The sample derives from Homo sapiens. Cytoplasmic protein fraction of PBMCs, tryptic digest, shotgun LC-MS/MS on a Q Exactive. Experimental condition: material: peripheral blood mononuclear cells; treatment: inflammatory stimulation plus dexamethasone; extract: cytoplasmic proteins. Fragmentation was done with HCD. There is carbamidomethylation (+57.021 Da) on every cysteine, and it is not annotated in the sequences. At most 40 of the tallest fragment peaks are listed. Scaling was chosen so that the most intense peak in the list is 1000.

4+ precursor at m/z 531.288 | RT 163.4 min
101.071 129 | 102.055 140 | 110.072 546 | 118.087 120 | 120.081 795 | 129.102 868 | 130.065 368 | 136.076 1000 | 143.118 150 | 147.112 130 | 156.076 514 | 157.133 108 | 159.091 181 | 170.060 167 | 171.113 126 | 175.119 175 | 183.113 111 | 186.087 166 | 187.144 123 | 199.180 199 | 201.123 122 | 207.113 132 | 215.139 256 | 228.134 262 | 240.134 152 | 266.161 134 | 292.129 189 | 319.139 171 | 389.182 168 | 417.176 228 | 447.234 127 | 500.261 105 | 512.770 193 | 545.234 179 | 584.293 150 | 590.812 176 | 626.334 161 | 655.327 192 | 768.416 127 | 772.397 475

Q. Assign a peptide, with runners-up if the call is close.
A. [-17.0265]-QAAYQKVVAGVANALAHKYH - almost certain, 99%

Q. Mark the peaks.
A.
| m/z | ion |
|---|---|
| 136.076 | imm. Y |
| 110.072 | imm. H |
| 156.076 | y1 |
| 772.397 | b7 |
| 228.134 | int(VAG) |
| 417.176 | b4 |
| 512.770 | y9²⁺ |
| 655.327 | y5 |
| 292.129 | int(YQ) |
| 545.234 | b5 |
| 590.812 | y11²⁺ |
| 319.139 | y2 |
| 389.182 | a4 |
| 186.087 | int(AN) |
| 626.334 | y12²⁺ |
| 143.118 | int(VA-CO) |
| 584.293 | y4 |
| 266.161 | int(HK) |
| 101.071 | imm. Q |
| 447.234 | y3 |
| 768.416 | y6 |
| 171.113 | int(VA) |
| 500.261 | b10²⁺ |